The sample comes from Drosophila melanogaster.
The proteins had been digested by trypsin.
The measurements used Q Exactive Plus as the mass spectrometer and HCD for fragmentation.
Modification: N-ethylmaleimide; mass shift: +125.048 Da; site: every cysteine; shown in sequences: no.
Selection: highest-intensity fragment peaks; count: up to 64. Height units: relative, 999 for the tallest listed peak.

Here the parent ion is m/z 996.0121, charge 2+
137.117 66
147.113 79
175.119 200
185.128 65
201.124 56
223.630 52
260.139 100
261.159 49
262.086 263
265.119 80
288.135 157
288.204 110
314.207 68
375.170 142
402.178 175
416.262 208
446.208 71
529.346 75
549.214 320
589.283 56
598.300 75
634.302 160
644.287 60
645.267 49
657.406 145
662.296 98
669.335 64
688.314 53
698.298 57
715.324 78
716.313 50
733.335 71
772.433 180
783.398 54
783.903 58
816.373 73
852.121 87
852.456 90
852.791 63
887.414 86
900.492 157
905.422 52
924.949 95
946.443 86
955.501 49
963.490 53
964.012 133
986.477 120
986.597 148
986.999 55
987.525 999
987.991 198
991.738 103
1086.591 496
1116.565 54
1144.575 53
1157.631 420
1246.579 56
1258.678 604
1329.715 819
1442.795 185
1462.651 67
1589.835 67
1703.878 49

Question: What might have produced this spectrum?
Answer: TWNM[Oxidation]IATAVSQDQIQLR, probability 99%

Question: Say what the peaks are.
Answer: y8 at 987.525, y12 at 1329.715, y11 at 1258.678, y9 at 1086.591, y10 at 1157.631, b4 at 549.214, internal NM[Oxidation] at 262.086, y3 at 416.262, y1 at 175.119, y13 at 1442.795, y6 at 772.433, b3 at 402.178, a5 at 634.302, y7 at 900.492, b2 at 288.135, y5 at 657.406, internal NM[Oxidation]I at 375.170, p-64^2+ at 964.012, b9-18 at 986.477, y2 at 288.204, a2 at 260.139, b5 at 662.296, b8-18 at 887.414, b6-18 at 715.324, b5-64 at 598.300, y4 at 529.346, b7-18 at 816.373, internal NM[Oxidation]IA at 446.208, b6 at 733.335, y14 at 1589.835, internal IA at 185.128, b6-64 at 669.335, b5-18 at 644.287, p-18^2+ at 986.999, b8 at 905.422, b6-17 at 716.313, y15 at 1703.878, b5-17 at 645.267

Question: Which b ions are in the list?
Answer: b2, b3, b4, b5, b6 and b8.

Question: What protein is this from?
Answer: Apoptosis inhibitor 5 homolog (cass, Q9V431), residues 276 to 292.